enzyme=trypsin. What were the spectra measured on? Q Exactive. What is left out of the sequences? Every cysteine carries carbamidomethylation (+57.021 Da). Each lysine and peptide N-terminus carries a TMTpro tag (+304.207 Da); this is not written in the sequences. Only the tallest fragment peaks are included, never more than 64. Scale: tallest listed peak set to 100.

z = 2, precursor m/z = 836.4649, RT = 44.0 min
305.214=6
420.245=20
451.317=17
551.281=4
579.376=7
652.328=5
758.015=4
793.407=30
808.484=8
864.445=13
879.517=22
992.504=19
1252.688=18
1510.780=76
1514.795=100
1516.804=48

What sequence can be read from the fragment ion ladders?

A neutral mass of 1670.915 Da follows from the precursor at m/z 836.4649 with charge 2+.

y series, read from the C-terminus, beginning at water plus a proton (19.018):
y1 451.317: +432.299 = K(+304.21)
y2 579.376: +128.059 = Q
y4 808.484: +229.108 = perhaps Q + T (order unknown)
y5 879.517: +71.033 = A
y? 1252.688: +373.171 = residues not identified by this step
How far from the last y ion to MH+? 419.23 = D with the terminal +304.21

b ions in order from the N-terminus, measured from a proton (1.007):
b1 420.245: +419.238 = D with the terminal +304.21
b2 551.281: +131.036 = M
b4 793.407: +242.126 = perhaps E + L/I (order unknown)
b5 864.445: +71.038 = A
b6 992.504: +128.059 = Q
Beyond the last b ion, up to the whole peptide (MH+, less water): 661.41 = residues not identified by this step

Between the cleavages of b 992.504 and y 579.376, by the precursor mass: 101.05 = T

Putting the steps together: DM[242.126 Da]AQTQK. This is not a full sequence.

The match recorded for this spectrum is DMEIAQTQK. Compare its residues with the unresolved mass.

242.126: EI, 242.127 by calculation
Peptide mass: 1670.916 Da (calculated).

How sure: near certain
Labelled peaks:
793.41	b4
879.52	y5
420.25	b1
992.50	b6
1252.69	y8
451.32	y1
864.45	b5
808.48	y4
579.38	y2
305.21	intact tag
652.33	a3
551.28	b2